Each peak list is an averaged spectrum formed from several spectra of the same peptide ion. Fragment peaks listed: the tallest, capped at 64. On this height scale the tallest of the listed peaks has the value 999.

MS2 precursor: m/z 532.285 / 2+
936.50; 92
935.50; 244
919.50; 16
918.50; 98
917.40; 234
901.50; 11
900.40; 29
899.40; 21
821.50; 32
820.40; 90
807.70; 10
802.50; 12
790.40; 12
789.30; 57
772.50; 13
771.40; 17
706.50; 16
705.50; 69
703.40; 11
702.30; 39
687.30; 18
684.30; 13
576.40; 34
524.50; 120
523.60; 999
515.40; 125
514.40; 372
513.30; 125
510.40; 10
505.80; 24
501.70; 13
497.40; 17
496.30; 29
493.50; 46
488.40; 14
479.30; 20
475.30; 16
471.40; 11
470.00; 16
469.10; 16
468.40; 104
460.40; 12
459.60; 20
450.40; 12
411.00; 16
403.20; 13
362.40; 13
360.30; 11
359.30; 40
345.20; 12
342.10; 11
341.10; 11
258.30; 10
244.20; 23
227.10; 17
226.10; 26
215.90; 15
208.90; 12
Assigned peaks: b2-H2O (226.10), b2 (244.20), b3 (359.30), b3 13C (360.30), y8++ (468.40), precursor-H2O++ (523.60), y5 (576.40), b6 (702.30), b6 13C (703.40), y6 (705.50), y6 13C (706.50), b7 (789.30), b7 13C (790.40), y7 (820.40), y7 13C (821.50), b8-H2O (899.40), b8-NH3 (900.40), b8-NH3 13C (901.50), b8 (917.40), b8 13C (918.50), y8 (935.50), y8 13C (936.50)
Suggested sequence: KDDETLSKK (firm)
Chemical formula: C44H78N12O18 | Calculated mass: 1062.5557 Da | Intensity explained: 65% | Bonds covered: 7 of 8

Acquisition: The sample was sourced from Escherichia coli. MS2 fragmentation method: CID. MS2 resolution: low (0.5 m/z tolerance).